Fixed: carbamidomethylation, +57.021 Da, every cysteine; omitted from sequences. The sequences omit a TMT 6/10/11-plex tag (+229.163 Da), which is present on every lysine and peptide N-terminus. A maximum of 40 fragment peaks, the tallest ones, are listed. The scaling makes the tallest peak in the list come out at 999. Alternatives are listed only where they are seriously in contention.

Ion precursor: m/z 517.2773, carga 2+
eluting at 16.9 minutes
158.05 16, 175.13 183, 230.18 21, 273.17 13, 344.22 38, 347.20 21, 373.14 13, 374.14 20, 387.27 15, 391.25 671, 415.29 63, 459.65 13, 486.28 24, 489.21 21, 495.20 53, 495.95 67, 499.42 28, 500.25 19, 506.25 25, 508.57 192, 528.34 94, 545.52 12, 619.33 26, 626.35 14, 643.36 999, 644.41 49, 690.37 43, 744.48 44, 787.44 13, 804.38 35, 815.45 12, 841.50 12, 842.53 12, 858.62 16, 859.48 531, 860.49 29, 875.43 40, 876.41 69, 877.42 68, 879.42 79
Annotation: b4 = 643.36, y3 = 391.25, b6 = 859.48, parent-H2O^2 = 508.57, y1 = 175.13, b3 = 528.34, b2 = 415.29, b4 13C = 644.41, b5 = 744.48, y6 = 690.37, b1 = 344.22, b6 13C = 860.49, y5 = 619.33, y4 = 506.25, y4-NH3 = 489.21, a2 = 387.27, b6-H2O = 841.50
Interpretation: NAIDTDR
P(correct): 0.99
Molecular formula: C39[13C]4H73N12[15N]O16
Calculated mass: 1032.5403 Da
Intensity explained: 82%
From protein: Ubiquitin carboxyl-terminal hydrolase 24 (USP24, Q9UPU5)

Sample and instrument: Species of origin: Homo sapiens. The sample: fraction: 5. Proteolysis was carried out with trypsin. The fragmentation method was CID, and the measurements were made on Orbitrap Fusion Lumos. Fragment tolerance: 0.5 m/z.